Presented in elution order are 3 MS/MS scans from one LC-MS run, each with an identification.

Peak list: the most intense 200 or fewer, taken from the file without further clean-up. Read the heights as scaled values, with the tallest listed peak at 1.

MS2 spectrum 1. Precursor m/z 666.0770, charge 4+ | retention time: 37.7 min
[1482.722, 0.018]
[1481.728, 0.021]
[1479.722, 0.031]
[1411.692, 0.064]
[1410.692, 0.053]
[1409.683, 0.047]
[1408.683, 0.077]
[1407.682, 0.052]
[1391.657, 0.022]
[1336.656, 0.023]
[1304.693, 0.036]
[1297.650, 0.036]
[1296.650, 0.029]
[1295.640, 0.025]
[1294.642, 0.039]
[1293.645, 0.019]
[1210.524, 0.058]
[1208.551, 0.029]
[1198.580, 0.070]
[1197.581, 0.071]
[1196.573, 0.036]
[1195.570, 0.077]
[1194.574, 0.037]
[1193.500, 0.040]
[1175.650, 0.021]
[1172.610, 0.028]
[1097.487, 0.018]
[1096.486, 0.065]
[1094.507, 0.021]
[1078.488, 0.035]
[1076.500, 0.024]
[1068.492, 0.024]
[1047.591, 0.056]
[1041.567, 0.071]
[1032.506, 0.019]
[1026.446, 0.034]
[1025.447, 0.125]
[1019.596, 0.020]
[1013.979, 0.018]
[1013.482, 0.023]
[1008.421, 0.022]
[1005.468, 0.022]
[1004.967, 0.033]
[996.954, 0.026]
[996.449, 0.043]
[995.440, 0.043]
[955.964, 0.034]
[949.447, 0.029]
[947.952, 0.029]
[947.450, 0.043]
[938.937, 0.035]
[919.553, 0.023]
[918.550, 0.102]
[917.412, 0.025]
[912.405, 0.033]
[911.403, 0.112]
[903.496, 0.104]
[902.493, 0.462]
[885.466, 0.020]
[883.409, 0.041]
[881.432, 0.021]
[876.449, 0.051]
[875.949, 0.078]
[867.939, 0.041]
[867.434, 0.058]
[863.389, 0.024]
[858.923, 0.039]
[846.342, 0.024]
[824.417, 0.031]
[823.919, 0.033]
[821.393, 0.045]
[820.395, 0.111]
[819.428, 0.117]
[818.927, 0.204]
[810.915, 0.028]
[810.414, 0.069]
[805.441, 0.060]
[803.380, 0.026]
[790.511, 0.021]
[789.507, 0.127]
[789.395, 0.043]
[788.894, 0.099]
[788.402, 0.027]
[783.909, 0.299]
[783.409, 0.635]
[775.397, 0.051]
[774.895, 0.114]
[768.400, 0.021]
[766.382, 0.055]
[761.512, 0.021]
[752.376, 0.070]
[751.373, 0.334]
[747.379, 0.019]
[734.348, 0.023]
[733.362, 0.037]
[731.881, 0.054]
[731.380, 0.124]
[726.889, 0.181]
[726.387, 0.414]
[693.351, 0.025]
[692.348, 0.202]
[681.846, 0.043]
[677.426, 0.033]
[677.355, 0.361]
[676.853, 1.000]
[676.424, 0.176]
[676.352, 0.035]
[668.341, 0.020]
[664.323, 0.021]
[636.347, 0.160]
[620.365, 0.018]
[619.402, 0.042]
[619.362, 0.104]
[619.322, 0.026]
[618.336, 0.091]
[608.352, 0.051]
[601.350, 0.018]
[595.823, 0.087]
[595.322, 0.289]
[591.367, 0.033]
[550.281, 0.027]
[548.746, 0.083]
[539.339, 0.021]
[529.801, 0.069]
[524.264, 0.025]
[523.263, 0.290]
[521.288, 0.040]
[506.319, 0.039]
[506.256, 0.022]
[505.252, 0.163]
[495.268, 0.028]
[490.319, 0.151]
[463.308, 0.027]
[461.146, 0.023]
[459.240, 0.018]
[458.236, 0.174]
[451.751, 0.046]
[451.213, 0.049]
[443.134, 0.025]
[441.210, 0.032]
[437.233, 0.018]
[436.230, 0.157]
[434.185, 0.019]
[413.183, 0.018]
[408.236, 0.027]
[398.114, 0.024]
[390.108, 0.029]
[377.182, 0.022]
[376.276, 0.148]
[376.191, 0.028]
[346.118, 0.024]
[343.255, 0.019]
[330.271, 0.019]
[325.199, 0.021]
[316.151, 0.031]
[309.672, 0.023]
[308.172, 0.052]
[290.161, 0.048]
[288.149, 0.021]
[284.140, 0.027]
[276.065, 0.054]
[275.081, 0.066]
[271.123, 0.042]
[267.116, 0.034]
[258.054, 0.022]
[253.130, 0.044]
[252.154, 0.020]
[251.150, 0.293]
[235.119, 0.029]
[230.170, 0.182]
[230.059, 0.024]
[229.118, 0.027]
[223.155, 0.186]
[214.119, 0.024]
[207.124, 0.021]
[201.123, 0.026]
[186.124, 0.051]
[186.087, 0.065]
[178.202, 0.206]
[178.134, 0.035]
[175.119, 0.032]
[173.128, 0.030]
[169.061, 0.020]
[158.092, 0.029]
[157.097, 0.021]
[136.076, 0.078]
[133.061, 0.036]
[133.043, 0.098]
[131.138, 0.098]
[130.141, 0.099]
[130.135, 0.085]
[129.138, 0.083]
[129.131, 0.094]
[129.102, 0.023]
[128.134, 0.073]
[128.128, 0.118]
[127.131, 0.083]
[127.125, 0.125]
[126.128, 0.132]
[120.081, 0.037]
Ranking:
1. HLGQSLDC(cam)NANVYMRPWENK(tmt) | almost certain, 99%
Modified residues: carbamidomethylation on C8 and a TMT 6/10/11-plex tag on K20
Chemical formula: C112[13C]4H178N33[15N]O34S2
Backbone bonds with an ion: 18 of 19
Annotation: reporter = 126.128; reporter = 127.125; reporter = 127.131; reporter = 128.128; reporter = 128.134; reporter = 129.131; reporter = 129.138; reporter = 130.135; reporter = 130.141; reporter = 131.138; immonium C(cam) = 133.043; immonium Y = 136.076; GQ-CO internal = 158.092; SL-CO internal = 173.128; GQ internal = 186.087; NV-CO internal = 186.124; SL internal = 201.123; NV internal = 214.119; a(2)+ = 223.155; LD internal = 229.118; intact tag = 230.170; b(2)+ = 251.150; b(2)+ 13C = 252.154; b(5)-H2O++ = 253.130; C(cam)N internal = 275.081; DC(cam) internal = 276.065; PW internal = 284.140; MR internal = 288.149; b(3)-H2O+ = 290.161; b(3)+ = 308.172; b(6)-H2O++ = 309.672; SLD internal = 316.151; C(cam)NA internal = 346.118; b(7)++ = 376.191; y(1)+ = 376.276; NVY internal = 377.182; DC(cam)N internal = 390.108; a(4)+ = 408.236; PWE internal = 413.183; b(4)+ = 436.230; b(4)+ 13C = 437.233; YMR internal = 451.213; y(5)++ = 451.751; DC(cam)NA internal = 461.146; y(2)+ = 490.319; a(5)+ = 495.268; b(5)-H2O+ = 505.252; b(5)-H2O+ 13C = 506.256; y(6)-NH3++ = 521.288; b(5)+ = 523.263; b(5)+ 13C = 524.264; y(6)++ = 529.801; b(10)++ = 548.746; VYMR internal = 550.281; y(7)++ = 595.322; y(7)++ 13C = 595.823; y(3)-H2O+ = 601.350; a(6)+ = 608.352; b(6)-H2O+ = 618.336; b(6)-NH3+ = 619.322; y(3)+ = 619.362; y(3)+ 13C = 620.365; b(6)+ = 636.347; y(8)-NH3++ = 668.341; y(8)++ = 676.853; y(8)++ 13C = 677.355; y(9)++ = 726.387; y(9)++ 13C = 726.889; b(7)-H2O+ = 733.362; b(7)-NH3+ = 734.348; b(7)+ = 751.373; b(7)+ 13C = 752.376; y(10)-NH3++ = 774.895; y(10)-NH3++ 13C = 775.397; y(10)++ = 783.409; y(10)++ 13C = 783.909; y(4)+ = 805.441; y(11)-NH3++ = 810.414; y(11)-NH3++ 13C = 810.915; y(11)++ = 818.927; y(11)++ 13C = 819.428; y(12)-NH3++ = 867.434; y(12)-NH3++ 13C = 867.939; y(12)++ = 875.949; y(12)++ 13C = 876.449; a(8)+ = 883.409; y(5)-NH3+ = 885.466; y(5)+ = 902.493; y(5)+ 13C = 903.496; b(8)+ = 911.403; b(8)+ 13C = 912.405; y(13)-NH3++ = 947.450; y(13)-NH3++ 13C = 947.952; y(13)++ = 955.964; y(14)-NH3++ = 1004.967; y(14)-NH3++ 13C = 1005.468; b(9)-NH3+ = 1008.421; y(14)++ = 1013.482; y(14)++ 13C = 1013.979; b(9)+ = 1025.447; b(9)+ 13C = 1026.446; y(6)-NH3+ = 1041.567; a(10)+ = 1068.492; b(10)+ = 1096.486; b(10)+ 13C = 1097.487; y(7)-NH3+ = 1172.610; b(11)-NH3+ = 1193.500; b(11)+ = 1210.524

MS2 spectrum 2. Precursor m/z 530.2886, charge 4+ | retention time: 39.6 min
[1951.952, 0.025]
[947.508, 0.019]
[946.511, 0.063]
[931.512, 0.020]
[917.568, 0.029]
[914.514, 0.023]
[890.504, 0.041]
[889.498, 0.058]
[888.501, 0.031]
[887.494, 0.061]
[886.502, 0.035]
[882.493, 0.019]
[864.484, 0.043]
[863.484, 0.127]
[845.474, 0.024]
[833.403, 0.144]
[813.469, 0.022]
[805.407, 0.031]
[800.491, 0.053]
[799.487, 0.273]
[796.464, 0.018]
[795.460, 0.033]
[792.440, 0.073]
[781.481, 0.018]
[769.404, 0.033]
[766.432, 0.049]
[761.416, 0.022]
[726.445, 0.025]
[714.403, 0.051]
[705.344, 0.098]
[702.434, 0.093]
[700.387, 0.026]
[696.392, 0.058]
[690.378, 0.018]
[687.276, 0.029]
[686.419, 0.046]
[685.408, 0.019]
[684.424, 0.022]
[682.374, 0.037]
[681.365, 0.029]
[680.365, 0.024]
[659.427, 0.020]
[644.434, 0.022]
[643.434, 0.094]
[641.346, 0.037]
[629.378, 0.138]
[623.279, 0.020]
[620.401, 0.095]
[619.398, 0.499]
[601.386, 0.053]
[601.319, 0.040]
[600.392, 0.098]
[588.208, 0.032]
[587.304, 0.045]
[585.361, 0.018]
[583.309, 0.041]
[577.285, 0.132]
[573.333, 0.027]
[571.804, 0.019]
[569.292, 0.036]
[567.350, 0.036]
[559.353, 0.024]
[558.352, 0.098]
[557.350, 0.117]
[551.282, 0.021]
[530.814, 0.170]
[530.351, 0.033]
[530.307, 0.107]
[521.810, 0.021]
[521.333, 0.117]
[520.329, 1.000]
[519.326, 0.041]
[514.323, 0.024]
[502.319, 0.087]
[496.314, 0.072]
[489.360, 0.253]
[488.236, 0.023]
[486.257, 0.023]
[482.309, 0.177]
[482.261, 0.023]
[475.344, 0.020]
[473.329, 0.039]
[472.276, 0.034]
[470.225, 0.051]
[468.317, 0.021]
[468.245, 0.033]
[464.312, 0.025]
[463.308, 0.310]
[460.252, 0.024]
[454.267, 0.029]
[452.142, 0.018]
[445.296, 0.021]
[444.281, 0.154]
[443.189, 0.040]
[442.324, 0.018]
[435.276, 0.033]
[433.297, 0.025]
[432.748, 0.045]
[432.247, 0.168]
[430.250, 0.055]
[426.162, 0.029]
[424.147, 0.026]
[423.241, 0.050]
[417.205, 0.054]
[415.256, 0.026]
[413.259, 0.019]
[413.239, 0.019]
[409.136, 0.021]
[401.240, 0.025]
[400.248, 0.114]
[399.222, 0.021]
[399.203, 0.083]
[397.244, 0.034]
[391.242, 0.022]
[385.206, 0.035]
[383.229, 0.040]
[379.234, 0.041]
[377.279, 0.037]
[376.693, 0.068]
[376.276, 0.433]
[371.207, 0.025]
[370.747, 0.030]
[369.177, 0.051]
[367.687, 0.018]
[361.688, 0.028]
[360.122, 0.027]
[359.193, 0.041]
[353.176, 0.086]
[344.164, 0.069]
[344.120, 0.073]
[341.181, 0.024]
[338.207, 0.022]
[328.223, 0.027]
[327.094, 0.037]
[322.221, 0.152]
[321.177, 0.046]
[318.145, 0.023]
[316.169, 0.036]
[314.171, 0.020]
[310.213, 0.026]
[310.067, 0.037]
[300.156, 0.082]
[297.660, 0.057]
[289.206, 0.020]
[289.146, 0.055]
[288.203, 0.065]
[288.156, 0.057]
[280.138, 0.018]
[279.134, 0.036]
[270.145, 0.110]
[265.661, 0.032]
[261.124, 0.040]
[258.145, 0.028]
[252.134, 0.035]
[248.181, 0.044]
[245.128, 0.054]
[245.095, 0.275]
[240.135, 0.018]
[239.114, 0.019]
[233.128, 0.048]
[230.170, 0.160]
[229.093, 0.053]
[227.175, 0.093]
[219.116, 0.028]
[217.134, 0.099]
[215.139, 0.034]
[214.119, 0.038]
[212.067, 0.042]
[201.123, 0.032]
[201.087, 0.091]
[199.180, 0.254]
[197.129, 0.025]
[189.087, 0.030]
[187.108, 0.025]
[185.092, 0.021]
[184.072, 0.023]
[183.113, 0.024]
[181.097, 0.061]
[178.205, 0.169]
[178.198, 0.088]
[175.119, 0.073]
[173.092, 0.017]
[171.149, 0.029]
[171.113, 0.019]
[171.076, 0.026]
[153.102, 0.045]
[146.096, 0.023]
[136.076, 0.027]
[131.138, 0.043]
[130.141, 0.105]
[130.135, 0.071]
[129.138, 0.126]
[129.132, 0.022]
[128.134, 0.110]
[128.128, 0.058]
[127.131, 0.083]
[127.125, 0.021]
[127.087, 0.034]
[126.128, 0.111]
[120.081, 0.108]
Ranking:
1. LITSVAEVVNNDPM(ox)VGSK(tmt) | highly likely, 90%
Modified residues: oxidation on M14 and a TMT 6/10/11-plex tag on K18
Chemical formula: C88[13C]4H157N22[15N]O31S
Backbone bonds with an ion: 13 of 17
Annotation: reporter = 126.128; reporter = 127.125; reporter = 127.131; reporter = 128.128; reporter = 128.134; reporter = 129.132; reporter = 129.138; reporter = 130.135; reporter = 130.141; reporter = 131.138; a(2)+ = 199.180; b(2)+ = 227.175; intact tag = 230.170; SVA-H2O internal = 240.135; SVA internal = 258.145; TSV-H2O internal = 270.145; TSV internal = 288.156; VAE internal = 300.156; b(3)-H2O+ = 310.213; b(3)+ = 328.223; NND internal = 344.120; PM(ox)V internal = 344.164; TSVA internal = 359.193; DPM(ox) internal = 360.122; y(1)+ = 376.276; y(1)+ 13C = 377.279; b(4)-H2O+ = 397.244; VAEV internal = 399.222; y(6)-CH4SO++ = 400.248; ITSV internal = 401.240; b(4)+ = 415.256; y(6)-H2O++ = 423.241; y(6)++ = 432.247; y(6)++ 13C = 432.748; VNND internal = 443.189; y(2)-H2O+ = 445.296; y(2)+ = 463.308; y(2)+ 13C = 464.312; b(5)-H2O+ = 496.314; y(3)-H2O+ = 502.319; b(5)+ = 514.323; y(3)+ = 520.329; y(3)+ 13C = 521.333; b(6)-H2O+ = 567.350; b(6)+ = 585.361; y(4)-H2O+ = 601.386; y(4)+ = 619.398; y(4)+ 13C = 620.401; b(7)-H2O+ = 696.392; y(5)-CH4SO+ = 702.434; b(7)+ = 714.403; y(5)+ = 766.432; b(8)-H2O+ = 795.460; b(8)-H2O+ 13C = 796.464; y(6)-CH4SO+ = 799.487; y(6)-CH4SO+ 13C = 800.491; b(8)+ = 813.469; y(6)-H2O+ = 845.474; y(6)+ = 863.484; y(6)+ 13C = 864.484; y(7)-CH4SO+ = 914.514

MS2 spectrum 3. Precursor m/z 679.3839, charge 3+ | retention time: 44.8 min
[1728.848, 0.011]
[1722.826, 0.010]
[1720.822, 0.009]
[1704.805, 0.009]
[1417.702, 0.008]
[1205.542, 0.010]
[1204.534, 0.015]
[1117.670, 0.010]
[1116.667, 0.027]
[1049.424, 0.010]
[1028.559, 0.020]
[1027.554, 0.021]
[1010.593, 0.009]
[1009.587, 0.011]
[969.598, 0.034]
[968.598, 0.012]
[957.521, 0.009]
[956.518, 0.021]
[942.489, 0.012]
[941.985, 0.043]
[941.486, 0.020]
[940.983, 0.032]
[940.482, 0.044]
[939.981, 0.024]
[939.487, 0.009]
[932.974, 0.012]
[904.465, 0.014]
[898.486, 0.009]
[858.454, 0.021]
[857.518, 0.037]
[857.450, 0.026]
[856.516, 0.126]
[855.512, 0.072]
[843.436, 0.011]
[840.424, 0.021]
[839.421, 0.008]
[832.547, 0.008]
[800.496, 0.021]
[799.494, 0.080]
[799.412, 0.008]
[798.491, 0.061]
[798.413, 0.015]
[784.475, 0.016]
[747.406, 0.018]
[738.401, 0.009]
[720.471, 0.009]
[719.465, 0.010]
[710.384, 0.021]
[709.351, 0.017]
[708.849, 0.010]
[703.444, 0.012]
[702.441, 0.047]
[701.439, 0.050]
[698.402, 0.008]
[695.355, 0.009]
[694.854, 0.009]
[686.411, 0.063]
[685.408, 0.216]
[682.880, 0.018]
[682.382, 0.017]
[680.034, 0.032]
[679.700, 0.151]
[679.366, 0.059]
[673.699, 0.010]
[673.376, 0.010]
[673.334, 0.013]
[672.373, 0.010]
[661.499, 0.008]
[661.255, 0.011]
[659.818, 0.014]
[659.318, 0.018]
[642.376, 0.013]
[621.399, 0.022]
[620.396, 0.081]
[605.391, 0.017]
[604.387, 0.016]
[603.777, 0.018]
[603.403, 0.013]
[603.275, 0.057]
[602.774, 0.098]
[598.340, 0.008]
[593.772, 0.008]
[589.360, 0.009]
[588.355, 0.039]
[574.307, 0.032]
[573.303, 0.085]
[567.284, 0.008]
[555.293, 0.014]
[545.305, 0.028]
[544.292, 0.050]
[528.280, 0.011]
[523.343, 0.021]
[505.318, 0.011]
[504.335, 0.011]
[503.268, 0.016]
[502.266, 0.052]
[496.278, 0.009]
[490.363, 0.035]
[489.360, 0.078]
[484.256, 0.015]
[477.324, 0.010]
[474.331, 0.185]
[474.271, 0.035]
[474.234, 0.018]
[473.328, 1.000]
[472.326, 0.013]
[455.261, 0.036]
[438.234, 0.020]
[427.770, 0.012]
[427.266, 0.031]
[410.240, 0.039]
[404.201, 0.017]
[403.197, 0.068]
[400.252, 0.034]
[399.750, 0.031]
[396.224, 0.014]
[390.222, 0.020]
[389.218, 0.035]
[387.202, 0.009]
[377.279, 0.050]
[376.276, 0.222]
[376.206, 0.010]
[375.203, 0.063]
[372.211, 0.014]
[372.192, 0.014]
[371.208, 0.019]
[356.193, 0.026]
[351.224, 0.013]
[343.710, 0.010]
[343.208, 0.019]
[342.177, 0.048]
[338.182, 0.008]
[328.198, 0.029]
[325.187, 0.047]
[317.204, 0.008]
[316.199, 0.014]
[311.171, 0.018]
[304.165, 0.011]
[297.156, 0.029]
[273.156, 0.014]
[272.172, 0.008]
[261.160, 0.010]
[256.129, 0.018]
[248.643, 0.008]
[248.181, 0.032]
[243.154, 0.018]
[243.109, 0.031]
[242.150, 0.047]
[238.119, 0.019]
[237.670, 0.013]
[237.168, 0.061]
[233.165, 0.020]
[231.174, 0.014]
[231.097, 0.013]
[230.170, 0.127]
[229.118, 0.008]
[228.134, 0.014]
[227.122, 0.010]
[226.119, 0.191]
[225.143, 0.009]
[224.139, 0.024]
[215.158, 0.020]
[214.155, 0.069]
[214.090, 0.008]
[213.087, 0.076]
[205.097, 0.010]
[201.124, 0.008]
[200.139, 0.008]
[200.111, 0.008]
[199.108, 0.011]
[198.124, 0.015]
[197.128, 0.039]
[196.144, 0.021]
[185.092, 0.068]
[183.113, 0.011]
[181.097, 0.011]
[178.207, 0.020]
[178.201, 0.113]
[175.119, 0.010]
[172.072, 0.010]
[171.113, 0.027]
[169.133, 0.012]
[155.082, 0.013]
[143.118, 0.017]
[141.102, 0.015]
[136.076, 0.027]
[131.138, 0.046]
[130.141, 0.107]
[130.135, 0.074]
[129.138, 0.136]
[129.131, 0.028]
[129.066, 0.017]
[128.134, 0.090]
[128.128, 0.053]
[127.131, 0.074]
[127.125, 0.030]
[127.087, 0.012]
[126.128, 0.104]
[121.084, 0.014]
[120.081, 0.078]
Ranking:
1. VAGNIPTGFVAPQVPDPK(tmt) | almost certain, 99%
Modified residues: a TMT 6/10/11-plex tag on K18
Chemical formula: C91[13C]4H151N22[15N]O26
Backbone bonds with an ion: 13 of 17
Annotation: immonium F = 120.081; immonium F 13C = 121.084; reporter = 126.128; reporter = 127.125; reporter = 127.131; reporter = 128.128; reporter = 128.134; reporter = 129.131; reporter = 129.138; reporter = 130.135; reporter = 130.141; reporter = 131.138; a(2)+ = 143.118; b(2)+ = 171.113; a(3)+ = 200.139; b(3)+ = 228.134; intact tag = 230.170; intact tag 13C = 231.174; y(2)++ = 237.168; y(2)++ 13C = 237.670; PTG-H2O internal = 238.119; AGN internal = 243.109; PTG internal = 256.129; APQ internal = 297.156; GFV internal = 304.165; NIP internal = 325.187; b(4)+ = 342.177; y(4)++ = 343.208; y(4)++ 13C = 343.710; AGNI internal = 356.193; GFVA internal = 375.203; GFVA internal 13C = 376.206; y(1)+ = 376.276; y(1)+ 13C = 377.279; VAPQ internal = 396.224; PTGF internal = 403.197; PTGF internal 13C = 404.201; a(5)+ = 427.266; b(5)-NH3+ = 438.234; b(5)+ = 455.261; y(2)+ = 473.328; y(2)+ 13C = 474.331; PTGFV internal = 502.266; PTGFV internal 13C = 503.268; PTGFVA internal = 573.303; PTGFVA internal 13C = 574.307; y(3)+ = 588.355; y(3)+ 13C = 589.360; y(4)+ = 685.408; y(4)+ 13C = 686.411; b(8)+ = 710.384; y(5)+ = 784.475; b(9)-NH3+ = 840.424; b(9)+ = 857.450; b(9)+ 13C = 858.454; b(10)-NH3+ = 939.487; b(10)+ = 956.518; b(10)+ 13C = 957.521; y(7)+ = 1009.587; y(7)+ 13C = 1010.593; b(11)+ = 1027.554; b(11)+ 13C = 1028.559

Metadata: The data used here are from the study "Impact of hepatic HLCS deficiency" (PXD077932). The sample is from Mus musculus. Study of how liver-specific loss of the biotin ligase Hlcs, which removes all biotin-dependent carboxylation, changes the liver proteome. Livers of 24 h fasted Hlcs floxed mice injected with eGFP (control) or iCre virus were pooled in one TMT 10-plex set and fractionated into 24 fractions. Experimental condition: run type: fraction series; material: liver; genotype: Hlcs floxed; time: 24 h fasted; tmt mix: eGFP-injected control and iCre-injected Hlcs liver knockout; fraction: 1. Proteins were cut into peptides with trypsin. The measurements used Orbitrap Fusion Lumos as the mass spectrometer and HCD for fragmentation.